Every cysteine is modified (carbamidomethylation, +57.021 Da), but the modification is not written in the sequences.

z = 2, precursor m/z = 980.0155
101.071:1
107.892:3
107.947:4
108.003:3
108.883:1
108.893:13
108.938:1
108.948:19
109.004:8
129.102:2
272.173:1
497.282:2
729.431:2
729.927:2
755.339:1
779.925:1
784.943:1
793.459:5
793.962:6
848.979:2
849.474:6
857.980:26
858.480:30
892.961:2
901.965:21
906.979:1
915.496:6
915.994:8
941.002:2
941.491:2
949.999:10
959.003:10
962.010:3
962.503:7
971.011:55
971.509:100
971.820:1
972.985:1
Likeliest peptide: EDEQPRPIPFPRPQPR (almost certain, 99%)
Mods: none; Chemical formula: C87H135N27O25; Mass error: +2.1 ppm; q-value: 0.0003; Measured neutral mass: 1958.016 Da; Specificity: one end was not made by the enzyme
Peaks accounted for:
101.071,immonium Q
272.173,y2
497.282,y4
729.431,y12^2+
729.927,y12^2+ iso1
755.339,b6
784.943,y13-NH3^2+
793.459,y13^2+
793.962,y13^2+ iso1
848.979,y14-H2O^2+
849.474,y14-NH3^2+
857.980,y14^2+
858.480,y14^2+ iso1
892.961,b15^2+
906.979,y15-NH3^2+
915.496,y15^2+
915.994,y15^2+ iso1
971.011,prec-H2O^2+
971.509,prec-NH3^2+

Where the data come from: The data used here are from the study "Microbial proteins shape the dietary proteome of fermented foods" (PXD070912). Conditions of this sample: material: tempeh; extract: SDS lysate, S-Trap tryptic peptides. The protein sample was treated with trypsin for digestion. Fragment spectra were generated by HCD and measured on Orbitrap Exploris 480.